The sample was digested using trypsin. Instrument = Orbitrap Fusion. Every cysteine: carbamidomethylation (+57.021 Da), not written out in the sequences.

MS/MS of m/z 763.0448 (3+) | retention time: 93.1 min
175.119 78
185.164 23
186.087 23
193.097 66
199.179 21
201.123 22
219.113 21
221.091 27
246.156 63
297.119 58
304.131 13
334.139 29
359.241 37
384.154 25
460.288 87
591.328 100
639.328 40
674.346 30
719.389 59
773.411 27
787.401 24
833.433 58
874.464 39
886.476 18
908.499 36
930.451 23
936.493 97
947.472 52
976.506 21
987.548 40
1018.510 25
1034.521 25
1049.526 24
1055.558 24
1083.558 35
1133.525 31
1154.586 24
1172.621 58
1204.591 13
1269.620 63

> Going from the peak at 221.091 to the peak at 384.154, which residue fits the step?
Difference 163.063, in line with tyrosine (Y) (residue mass 163.063).

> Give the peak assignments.
175.119 → y1
246.156 → y2
359.241 → y3
460.288 → y4
591.328 → y5
719.389 → y6
833.433 → y7
947.472 → y8
1018.510 → y9
1133.525 → y10
221.091 → b2
384.154 → b3
639.328 → b5
936.493 → b8
1083.558 → b9
1154.586 → b10
1269.620 → b11
930.451 → y8-17
193.097 → a2
908.499 → a8
186.087 → int(AN)
201.123 → int(TV)
219.113 → int(FA)
334.139 → int(FAD)

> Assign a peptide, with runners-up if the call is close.
#1 GYYVRPTVFADANNQMTIAR [0.99]

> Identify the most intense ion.
At m/z 591.328 the ion is y5, which denotes the last 5 residues (MTIAR), charge 1+.

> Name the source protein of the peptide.
Aldehyde dehydrogenase family protein (SPO3382, Q5LN30, Ruegeria pomeroyi), residues 361 to 380.

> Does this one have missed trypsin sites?
No missed sites.